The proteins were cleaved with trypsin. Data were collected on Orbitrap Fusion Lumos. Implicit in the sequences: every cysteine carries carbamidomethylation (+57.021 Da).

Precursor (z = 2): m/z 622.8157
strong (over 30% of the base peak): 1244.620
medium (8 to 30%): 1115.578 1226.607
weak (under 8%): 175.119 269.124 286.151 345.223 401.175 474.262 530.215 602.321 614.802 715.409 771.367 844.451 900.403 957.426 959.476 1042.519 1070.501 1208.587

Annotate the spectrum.
1244.620 [parent] | 1115.578 [y9] | 959.476 [y8] | 175.119 [y1] | 345.223 [y3] | 900.403 [b7] | 715.409 [y6] | 844.451 [y7] | 957.426 [b8] | 1042.519 [a9] | 1070.501 [b9] | 602.321 [y5] | 401.175 [b3] | 530.215 [b4] | 474.262 [y4] | 269.124 [b2-NH3] | 771.367 [b6] | 286.151 [b2]

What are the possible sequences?
ERDELQEGLR
Probability: 99%